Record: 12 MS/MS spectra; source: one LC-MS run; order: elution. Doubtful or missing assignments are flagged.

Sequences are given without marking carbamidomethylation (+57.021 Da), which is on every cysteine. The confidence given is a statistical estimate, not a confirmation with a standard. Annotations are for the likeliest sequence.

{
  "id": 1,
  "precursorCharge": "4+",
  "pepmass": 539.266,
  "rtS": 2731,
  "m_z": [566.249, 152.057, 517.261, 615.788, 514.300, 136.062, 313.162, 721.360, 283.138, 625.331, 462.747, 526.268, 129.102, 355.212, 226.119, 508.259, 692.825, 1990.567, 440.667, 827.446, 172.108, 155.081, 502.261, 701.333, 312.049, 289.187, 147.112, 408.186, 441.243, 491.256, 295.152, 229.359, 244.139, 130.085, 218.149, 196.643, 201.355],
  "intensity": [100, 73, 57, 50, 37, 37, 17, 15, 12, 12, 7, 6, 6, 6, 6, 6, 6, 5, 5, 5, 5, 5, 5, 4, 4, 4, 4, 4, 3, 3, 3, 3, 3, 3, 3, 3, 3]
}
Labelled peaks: 129.10 = y1-H2O; 130.09 = y1-NH3; 147.11 = y1; 155.08 = internal PG; 218.15 = y2; 226.12 = internal QP; 244.14 = b2; 283.14 = internal PGQ; 289.19 = y3; 313.16 = b3-H3PO4; 462.75 = y9^2; 514.30 = y5; 517.26 = b10-H3PO4^2; 566.25 = b10^2; 615.79 = b11^2; 625.33 = y6-NH3; 692.83 = b13^2; 827.45 = y8
Interpretation: RSS[Phospho]PSARPPDVPGQQPQAAK
Assignment confidence: 90%

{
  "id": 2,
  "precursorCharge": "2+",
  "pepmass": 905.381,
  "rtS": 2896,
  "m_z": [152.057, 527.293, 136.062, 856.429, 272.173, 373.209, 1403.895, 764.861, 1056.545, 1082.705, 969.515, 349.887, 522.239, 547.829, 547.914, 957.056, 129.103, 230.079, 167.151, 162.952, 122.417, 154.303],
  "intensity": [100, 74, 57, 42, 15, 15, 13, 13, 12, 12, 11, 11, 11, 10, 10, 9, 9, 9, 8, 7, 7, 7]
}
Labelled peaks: 272.17 = y2; 527.29 = y5; 764.86 = y14^2; 856.43 = y8; 969.52 = y9; 1056.55 = y10
Interpretation: NS[Phospho]PNNM[Oxidation]SLSNQPGTPR
Assignment confidence: 90%

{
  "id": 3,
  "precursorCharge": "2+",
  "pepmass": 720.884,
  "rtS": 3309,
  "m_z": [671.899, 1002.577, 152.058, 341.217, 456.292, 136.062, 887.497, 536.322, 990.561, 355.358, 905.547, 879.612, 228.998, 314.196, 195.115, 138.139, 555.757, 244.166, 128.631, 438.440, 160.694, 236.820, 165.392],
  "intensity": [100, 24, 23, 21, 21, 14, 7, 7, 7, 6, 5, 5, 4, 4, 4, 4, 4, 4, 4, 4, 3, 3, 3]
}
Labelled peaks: 195.12 = internal PP; 244.17 = y2; 341.22 = y3; 456.29 = b4; 536.32 = b5-NH3; 671.90 = prec-H3PO4^2; 887.50 = y9-H3PO4; 1002.58 = b10-H3PO4
Interpretation: VISRPPPSVS[Phospho]PPK
Assignment confidence: 75%
Also possible: VISRPPPS[Phospho]VSPPK (15%)
These differ only in where the modification sits.

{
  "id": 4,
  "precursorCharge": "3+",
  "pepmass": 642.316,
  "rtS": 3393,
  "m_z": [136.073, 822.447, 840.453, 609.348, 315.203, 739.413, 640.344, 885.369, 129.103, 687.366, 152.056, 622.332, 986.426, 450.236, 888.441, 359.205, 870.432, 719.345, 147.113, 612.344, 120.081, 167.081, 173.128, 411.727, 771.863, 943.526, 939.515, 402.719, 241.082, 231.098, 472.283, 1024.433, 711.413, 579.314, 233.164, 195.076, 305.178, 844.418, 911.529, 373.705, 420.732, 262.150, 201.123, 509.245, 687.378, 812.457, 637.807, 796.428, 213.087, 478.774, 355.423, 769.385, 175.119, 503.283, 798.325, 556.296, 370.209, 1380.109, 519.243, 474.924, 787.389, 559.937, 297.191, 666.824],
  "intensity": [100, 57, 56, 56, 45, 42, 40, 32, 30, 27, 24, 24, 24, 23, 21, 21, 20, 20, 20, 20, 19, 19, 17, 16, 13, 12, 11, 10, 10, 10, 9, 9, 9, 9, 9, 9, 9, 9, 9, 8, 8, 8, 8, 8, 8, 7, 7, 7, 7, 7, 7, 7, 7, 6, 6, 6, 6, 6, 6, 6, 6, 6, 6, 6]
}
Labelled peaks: 129.10 = y1-H2O; 147.11 = y1; 201.12 = y2-NH3; 297.19 = y3-H2O; 315.20 = y3; 370.21 = b7^2; 411.73 = b8-H2O^2; 420.73 = b8^2; 503.28 = y5; 509.25 = b5-H2O; 612.34 = a6; 622.33 = b6-H2O; 640.34 = b6; 711.41 = a7; 719.35 = y14-H2O^2; 739.41 = b7; 787.39 = y8-H3PO4; 798.33 = y7; 822.45 = b8-H2O; 840.45 = b8; 885.37 = y8; 888.44 = y9-H3PO4; 911.53 = a9; 939.52 = b9; 986.43 = y9
Interpretation: ESRPGLVTVTSS[Phospho]QSTPAK
Assignment confidence: 45%
Also possible: ESRPGLVTVTS[Phospho]SQSTPAK (40%); ESRPGLVTVTSSQST[Phospho]PAK (5%)
These differ only in where the modification sits.

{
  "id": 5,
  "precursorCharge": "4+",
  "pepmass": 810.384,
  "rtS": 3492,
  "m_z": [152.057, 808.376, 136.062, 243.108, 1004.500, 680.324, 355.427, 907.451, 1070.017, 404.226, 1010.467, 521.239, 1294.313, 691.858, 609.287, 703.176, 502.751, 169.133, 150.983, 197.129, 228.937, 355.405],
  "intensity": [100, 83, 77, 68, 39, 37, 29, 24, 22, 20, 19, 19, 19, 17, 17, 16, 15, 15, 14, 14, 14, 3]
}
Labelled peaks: 169.13 = internal PV-CO; 197.13 = internal PV; 243.11 = b3; 502.75 = y10^2; 609.29 = y6; 680.32 = y7; 808.38 = y8; 907.45 = y9; 1004.50 = y10; 1010.47 = b19^2
Interpretation: GGQVSLTVHGTQQVHS[Phospho]PPEQSPVQANSSSSK
Assignment confidence: 35%
Also possible: GGQVS[Phospho]LTVHGTQQVHSPPEQSPVQANSSSSK (10%); GGQVSLTVHGTQQVHSPPEQS[Phospho]PVQANSSSSK (5%)
These differ only in where the modification sits.

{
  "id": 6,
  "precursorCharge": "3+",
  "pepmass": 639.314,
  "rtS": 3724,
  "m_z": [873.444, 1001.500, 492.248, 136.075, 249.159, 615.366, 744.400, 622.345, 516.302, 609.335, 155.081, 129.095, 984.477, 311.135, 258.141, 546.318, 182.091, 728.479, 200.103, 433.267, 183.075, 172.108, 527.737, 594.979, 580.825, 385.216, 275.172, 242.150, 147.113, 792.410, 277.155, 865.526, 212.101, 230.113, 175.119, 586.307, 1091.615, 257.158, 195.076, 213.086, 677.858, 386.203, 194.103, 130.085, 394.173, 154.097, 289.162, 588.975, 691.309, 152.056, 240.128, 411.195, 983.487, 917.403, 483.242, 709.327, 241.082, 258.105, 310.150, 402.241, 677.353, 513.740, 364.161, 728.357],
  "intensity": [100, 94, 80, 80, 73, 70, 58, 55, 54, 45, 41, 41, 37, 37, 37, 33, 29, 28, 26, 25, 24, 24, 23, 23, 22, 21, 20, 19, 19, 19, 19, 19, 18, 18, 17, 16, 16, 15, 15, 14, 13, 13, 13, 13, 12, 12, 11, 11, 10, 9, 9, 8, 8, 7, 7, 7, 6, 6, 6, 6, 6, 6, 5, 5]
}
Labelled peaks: 130.09 = y1-NH3; 147.11 = y1; 172.11 = a2; 182.09 = b2-H2O; 183.08 = b2-NH3; 200.10 = b2; 257.16 = y2-H2O; 275.17 = y2; 310.15 = b3-H2O; 311.14 = b3-NH3; 364.16 = internal PEH; 386.20 = y3-NH3; 411.20 = b4-H2O; 433.27 = y7^2; 546.32 = y9^2; 580.83 = y10-H3PO4^2; 865.53 = y7; 1091.62 = y9
Interpretation: QAQTQTS[Phospho]PEHLVLQQK
Assignment confidence: 90%

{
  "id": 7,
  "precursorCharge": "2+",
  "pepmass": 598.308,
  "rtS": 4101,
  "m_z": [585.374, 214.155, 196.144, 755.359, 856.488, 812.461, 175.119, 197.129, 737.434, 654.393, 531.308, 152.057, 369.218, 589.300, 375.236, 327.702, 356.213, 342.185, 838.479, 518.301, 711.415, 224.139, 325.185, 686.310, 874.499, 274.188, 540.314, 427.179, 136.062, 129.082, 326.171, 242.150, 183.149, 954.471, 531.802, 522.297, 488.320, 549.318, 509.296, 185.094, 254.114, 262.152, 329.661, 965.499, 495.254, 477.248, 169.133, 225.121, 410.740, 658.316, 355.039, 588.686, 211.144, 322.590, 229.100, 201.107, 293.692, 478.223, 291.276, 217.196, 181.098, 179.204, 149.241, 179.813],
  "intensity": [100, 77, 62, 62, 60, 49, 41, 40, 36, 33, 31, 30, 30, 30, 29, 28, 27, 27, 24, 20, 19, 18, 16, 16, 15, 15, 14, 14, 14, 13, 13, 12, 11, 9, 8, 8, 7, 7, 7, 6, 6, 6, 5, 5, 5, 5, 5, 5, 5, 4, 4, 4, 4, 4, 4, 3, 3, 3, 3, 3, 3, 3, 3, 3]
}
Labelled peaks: 175.12 = y1; 183.15 = internal PI-CO; 211.14 = internal PI; 214.16 = a2; 224.14 = b2-H2O; 242.15 = b2; 274.19 = y2; 325.19 = b3-H2O; 326.17 = b3-NH3; 327.70 = y6-H3PO4^2; 375.24 = y3; 488.32 = y4; 549.32 = prec-H3PO4^2; 585.37 = y5; 589.30 = prec-H2O^2; 654.39 = y6-H3PO4; 856.49 = y8-H3PO4; 954.47 = y8
Interpretation: QITTS[Phospho]PITVR
Assignment confidence: 98%

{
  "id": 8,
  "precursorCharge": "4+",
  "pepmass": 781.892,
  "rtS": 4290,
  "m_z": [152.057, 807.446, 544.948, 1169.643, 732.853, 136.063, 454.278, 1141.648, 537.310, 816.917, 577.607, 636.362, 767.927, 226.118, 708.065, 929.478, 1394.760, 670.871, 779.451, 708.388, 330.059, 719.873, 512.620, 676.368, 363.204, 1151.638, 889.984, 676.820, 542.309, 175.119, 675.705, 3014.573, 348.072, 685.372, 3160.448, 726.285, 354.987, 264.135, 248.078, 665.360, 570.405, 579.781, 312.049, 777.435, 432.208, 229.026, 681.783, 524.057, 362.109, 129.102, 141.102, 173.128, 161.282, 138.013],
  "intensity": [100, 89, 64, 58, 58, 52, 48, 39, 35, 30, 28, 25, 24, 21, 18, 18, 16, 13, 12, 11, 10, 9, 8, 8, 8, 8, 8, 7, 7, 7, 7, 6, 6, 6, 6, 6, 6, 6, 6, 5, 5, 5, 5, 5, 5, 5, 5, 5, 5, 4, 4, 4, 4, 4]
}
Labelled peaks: 175.12 = y1; 226.12 = b3-H2O; 362.11 = internal PPS[Phospho]; 363.20 = internal PPAP; 454.28 = y8^2; 537.31 = y10-H3PO4^2; 542.31 = b6; 577.61 = y15^3; 636.36 = y12-H3PO4^2; 779.45 = a9; 807.45 = b9; 816.92 = y15-H3PO4^2; 929.48 = y17-H3PO4^2; 1141.65 = a13; 1151.64 = b13-H2O; 1169.64 = b13; 1394.76 = b15
Interpretation: AATAARPPAPPPAPQPPS[Phospho]PTPS[Phospho]PPRPTLAR
Assignment confidence: 80%

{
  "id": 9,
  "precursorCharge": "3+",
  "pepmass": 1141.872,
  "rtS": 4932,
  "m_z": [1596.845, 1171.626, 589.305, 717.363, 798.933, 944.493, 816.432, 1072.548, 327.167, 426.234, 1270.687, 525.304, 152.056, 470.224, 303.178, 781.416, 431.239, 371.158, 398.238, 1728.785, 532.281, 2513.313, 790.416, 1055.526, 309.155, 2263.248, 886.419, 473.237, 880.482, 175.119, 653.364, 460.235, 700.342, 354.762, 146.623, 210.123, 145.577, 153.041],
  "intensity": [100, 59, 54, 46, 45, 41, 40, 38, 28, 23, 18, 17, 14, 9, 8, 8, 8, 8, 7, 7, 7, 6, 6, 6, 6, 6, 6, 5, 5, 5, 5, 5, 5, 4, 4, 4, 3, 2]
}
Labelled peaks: 175.12 = y1; 303.18 = y2; 309.16 = internal PTQ-H2O; 327.17 = internal PTQ; 371.16 = b4-H2O; 426.23 = internal VPTQ; 431.24 = y3; 470.22 = b5-H2O; 525.30 = internal PTQVV; 532.28 = y4; 589.31 = y5; 653.36 = internal PTQVVQ; 700.34 = y6-NH3; 717.36 = y6; 790.42 = y14-NH3^2; 798.93 = y14^2; 816.43 = y7; 944.49 = y8; 1055.53 = y9-NH3; 1072.55 = y9; 1171.63 = y10; 1270.69 = y11; 1596.85 = y14
Interpretation: ASETVSEAS[Phospho]PGSTASQTGVPTQVVQQVQGTQQR
Assignment confidence: 50%
Also possible: ASETVS[Phospho]EASPGSTASQTGVPTQVVQQVQGTQQR (10%); AS[Phospho]ETVSEASPGSTASQTGVPTQVVQQVQGTQQR (5%); ASET[Phospho]VSEASPGSTASQTGVPTQVVQQVQGTQQR (5%)
These differ only in where the modification sits.

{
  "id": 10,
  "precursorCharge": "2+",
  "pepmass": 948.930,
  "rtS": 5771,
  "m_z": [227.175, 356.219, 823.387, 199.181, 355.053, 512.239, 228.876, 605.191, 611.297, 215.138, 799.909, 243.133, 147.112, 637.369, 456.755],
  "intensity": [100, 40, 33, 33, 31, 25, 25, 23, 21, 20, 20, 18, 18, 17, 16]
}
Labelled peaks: 147.11 = y1; 199.18 = a2; 215.14 = internal LT; 227.18 = b2; 243.13 = internal LE; 356.22 = b3; 512.24 = y4; 611.30 = y5; 823.39 = y7
Interpretation: LLELTSSYS[Phospho]PDVSDYK
Assignment confidence: 55%
Also possible: LLELTSS[Phospho]YSPDVSDYK (10%); LLELTS[Phospho]SYSPDVSDYK (10%); LLELT[Phospho]SSYSPDVSDYK (5%)
These differ only in where the modification sits.

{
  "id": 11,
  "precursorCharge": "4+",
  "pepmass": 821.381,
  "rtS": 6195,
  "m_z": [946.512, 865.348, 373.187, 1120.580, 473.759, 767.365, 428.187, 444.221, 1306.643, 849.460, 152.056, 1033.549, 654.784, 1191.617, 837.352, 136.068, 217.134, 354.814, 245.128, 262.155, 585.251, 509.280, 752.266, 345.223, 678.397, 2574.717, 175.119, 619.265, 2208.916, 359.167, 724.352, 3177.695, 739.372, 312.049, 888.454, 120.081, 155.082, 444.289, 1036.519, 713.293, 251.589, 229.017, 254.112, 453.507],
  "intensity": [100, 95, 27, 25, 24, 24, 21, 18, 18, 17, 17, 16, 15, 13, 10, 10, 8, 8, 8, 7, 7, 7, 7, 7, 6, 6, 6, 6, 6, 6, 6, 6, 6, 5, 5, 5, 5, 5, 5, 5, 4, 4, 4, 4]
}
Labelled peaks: 120.08 = immonium F; 155.08 = internal GP; 175.12 = y1; 217.13 = internal PF-CO; 245.13 = internal PF; 345.22 = y3; 359.17 = b3; 373.19 = internal PFQ; 428.19 = b4-H3PO4; 444.29 = y4; 473.76 = y9^2; 585.25 = internal PSDGLD; 619.27 = b10^2; 654.78 = b11^2; 678.40 = y6; 752.27 = b6; 767.37 = b7-H3PO4; 837.35 = a7; 849.46 = y8; 865.35 = b7; 946.51 = y9; 1033.55 = y10; 1120.58 = y11; 1191.62 = y12; 1306.64 = y13
Interpretation: RSDS[Phospho]PEIPFQAAAGPSDGLDASSPGNSFVGLR
Assignment confidence: 98%

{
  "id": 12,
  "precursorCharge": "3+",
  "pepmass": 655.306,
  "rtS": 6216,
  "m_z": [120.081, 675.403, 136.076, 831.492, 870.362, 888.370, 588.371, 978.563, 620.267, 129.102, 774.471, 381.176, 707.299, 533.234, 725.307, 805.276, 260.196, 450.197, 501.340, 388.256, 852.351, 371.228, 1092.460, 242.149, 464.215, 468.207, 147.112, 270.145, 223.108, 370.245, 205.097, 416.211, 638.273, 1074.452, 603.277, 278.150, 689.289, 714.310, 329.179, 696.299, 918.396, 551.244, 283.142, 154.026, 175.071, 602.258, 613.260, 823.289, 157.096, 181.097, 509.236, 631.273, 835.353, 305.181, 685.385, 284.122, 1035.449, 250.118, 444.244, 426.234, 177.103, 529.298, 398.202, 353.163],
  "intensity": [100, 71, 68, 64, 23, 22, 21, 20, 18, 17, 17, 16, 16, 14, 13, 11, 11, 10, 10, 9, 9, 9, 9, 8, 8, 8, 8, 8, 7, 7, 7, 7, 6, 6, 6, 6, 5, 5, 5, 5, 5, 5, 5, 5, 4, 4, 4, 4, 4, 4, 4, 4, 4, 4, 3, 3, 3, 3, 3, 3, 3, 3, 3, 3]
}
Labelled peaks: 120.08 = immonium F; 129.10 = y1-H2O; 136.08 = immonium Y; 147.11 = y1; 157.10 = internal GV; 175.07 = b2; 177.10 = internal FG-CO; 205.10 = internal FG; 242.15 = internal LQ; 260.20 = y2; 284.12 = internal PGE; 329.18 = internal SLQ; 370.25 = y3-H2O; 371.23 = y3-NH3; 381.18 = internal PPGE; 388.26 = y3; 416.21 = internal SSLQ; 468.21 = internal PPGES; 501.34 = y4; 509.24 = b6-H3PO4; 588.37 = y5; 631.27 = internal PPGESY; 638.27 = b7-H3PO4; 675.40 = y6; 725.31 = b8-H3PO4; 774.47 = y7; 805.28 = b8-H2O; 823.29 = b8; 831.49 = y8; 888.37 = b9-H3PO4; 978.56 = y9; 1035.45 = b10-H3PO4; 1092.46 = b11-H3PO4
Interpretation: SST[Phospho]PPGESYFGVSSLQLK
Assignment confidence: 90%

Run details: The sample was sourced from Homo sapiens. The sample: strain: Nalm-6; material: leukaemia cells isolated from co-culture; health: acute lymphoblastic leukaemia; medium: RPMI 1640 with 10% FBS; extract: phosphopeptides (TiO2 enrichment). Proteins were cut into peptides with trypsin. Instrument used: Q Exactive.